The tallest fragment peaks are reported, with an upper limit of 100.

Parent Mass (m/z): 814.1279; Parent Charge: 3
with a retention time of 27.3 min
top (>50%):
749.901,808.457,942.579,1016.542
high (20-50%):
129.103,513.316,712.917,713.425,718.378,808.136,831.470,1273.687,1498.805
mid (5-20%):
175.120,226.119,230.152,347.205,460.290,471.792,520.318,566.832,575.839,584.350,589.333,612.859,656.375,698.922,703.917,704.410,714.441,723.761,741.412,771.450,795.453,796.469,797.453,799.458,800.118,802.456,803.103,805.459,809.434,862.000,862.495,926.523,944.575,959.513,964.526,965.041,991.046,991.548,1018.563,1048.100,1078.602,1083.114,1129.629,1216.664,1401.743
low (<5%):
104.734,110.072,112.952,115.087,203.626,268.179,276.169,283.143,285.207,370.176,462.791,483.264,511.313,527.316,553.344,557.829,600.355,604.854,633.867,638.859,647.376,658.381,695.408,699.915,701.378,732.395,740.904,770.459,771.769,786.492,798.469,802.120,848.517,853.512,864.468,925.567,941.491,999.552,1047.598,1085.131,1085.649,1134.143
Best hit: KRLDSLTKPQGSLGQLEEIATR, 0.99
Modifications: none | Calculated mass: 2439.3445 Da | Mass error: +7.1 ppm | Intensity explained: 80% | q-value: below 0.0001 | Taxon: Acididesulfobacillus acetoxydans | Measured neutral mass: 2439.362 Da
Fragment assignments: y1 175.12, int PQ 226.12, int TK 230.15, b2-NH3 268.18, y2 276.17, int PQG 283.14, b2 285.21, y3 347.21, int PQGS 370.18, y4 460.29, b8-H2O(2+) 462.79, b8(2+) 471.79, b9-H2O(2+) 511.31, b4 513.32, b9(2+) 520.32, b10-NH3(2+) 575.84, b10(2+) 584.35, y5 589.33, b5 600.36, b11(2+) 612.86, b12-H2O(2+) 647.38, b12(2+) 656.38, y13(2+) 701.38, b13-H2O(2+) 703.92, b13-NH3(2+) 704.41, b13(2+) 712.92, b6 713.43, y6 718.38, y14-H2O(2+) 740.90, y14(2+) 749.90, b7-H2O 796.47, b7-NH3 797.45, b15(2+) 805.46, precursor-H2O(3+) 808.14, precursor-NH3(3+) 808.46, y7 831.47, b16(2+) 862.00, b16(2+) M+1 862.50, y16(2+) 864.47, b17(2+) 926.52, b8 942.58, y8 959.51, y18(2+) 964.53, b18(2+) 991.05, b18(2+) M+1 991.55, y9 1016.54, b19(2+) 1047.60, b19(2+) M+1 1048.10, y20(2+) 1078.60, b20(2+) 1083.11, y10 1129.63, y11 1216.66, y12 1273.69, y13 1401.74, y14 1498.81

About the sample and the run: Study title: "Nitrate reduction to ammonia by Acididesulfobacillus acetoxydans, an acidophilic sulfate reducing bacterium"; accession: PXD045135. Sampled organism(s): Acididesulfobacillus acetoxydans. Acididesulfobacillus acetoxydans, an acidophilic sulfate reducer, was grown with nitrate or sulfate as electron acceptor to find enzymes of dissimilatory nitrate reduction to ammonium. Comparative proteomics of four biological replicates per condition was performed. Sample details: strain: DSM 29876; material: cells; medium: anoxic basal medium with glycerol and yeast extract; time: mid-exponential phase; treatment: nitrate as electron acceptor (20 mM nitrate). The proteins had been digested by trypsin. Fragmentation by HCD; spectra measured on Orbitrap Exploris 480.